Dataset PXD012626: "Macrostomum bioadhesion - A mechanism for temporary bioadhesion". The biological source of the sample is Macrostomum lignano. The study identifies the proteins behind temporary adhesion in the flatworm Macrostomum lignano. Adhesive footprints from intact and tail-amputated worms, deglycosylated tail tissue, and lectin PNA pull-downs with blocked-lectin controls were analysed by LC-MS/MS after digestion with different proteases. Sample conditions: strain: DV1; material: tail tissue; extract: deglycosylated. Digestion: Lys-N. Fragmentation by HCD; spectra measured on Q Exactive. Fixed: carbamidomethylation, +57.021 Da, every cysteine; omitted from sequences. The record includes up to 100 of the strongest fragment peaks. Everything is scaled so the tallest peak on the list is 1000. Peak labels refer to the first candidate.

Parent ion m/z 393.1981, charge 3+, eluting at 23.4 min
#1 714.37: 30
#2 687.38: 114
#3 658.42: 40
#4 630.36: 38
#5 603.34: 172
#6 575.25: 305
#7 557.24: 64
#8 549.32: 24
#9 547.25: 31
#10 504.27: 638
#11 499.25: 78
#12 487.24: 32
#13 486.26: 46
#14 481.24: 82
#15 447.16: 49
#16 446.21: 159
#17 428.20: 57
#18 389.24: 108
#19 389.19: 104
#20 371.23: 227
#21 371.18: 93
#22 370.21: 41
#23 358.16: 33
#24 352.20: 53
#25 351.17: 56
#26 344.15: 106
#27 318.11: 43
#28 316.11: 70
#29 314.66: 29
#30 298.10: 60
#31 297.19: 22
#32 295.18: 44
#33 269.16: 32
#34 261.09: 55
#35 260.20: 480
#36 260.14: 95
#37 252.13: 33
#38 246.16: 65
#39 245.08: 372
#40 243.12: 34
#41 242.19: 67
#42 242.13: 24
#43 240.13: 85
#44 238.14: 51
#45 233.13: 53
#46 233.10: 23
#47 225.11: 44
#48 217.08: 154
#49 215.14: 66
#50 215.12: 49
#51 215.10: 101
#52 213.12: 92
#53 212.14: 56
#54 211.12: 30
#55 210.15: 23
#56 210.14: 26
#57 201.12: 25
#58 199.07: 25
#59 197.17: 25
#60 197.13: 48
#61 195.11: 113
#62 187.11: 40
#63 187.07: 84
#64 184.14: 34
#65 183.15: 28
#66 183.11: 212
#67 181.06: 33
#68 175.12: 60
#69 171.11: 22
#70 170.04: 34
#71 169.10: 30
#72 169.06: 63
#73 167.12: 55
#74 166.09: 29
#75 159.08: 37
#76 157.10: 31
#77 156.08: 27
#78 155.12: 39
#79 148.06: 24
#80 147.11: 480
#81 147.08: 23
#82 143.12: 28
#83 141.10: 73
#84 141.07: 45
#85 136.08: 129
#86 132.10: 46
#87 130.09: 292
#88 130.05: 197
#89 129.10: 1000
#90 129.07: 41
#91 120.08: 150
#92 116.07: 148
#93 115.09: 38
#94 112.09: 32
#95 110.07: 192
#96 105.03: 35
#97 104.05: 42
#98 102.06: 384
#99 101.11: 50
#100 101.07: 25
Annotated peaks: y1 (147.11), y2 (260.20), y3 (389.24), y4 (504.27), y5 (603.34), b2 (260.14), b3 (389.19), b4 (446.21), b5 (575.25), y1-H2O (129.10), y1-NH3 (130.09), y2-H2O (242.19), y3-H2O (371.23), y4-H2O (486.26), y4-NH3 (487.24), y6-H2O (714.37), b2-H2O (242.13), b2-NH3 (243.12), b3-H2O (371.18), b4-H2O (428.20), b5-H2O (557.24), a1 (101.11), a5 (547.25), int(EGE-H2O) (298.10), int(EGE) (316.11), int(MEG) (318.11), int(EVD) (344.15), int(DEL) (358.16), int(MEGE) (447.16), E immonium (102.06), M immonium (104.05)
Assignment: KMEGEVDELK
Estimated probability: 99%
Competing matches: -
Modifications: none | Chemical formula: C49H84N12O19S | Monoisotopic mass: 1176.5696 Da | Bonds covered: 8 of 9 | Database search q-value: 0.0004 | Neutral mass: 1176.572 Da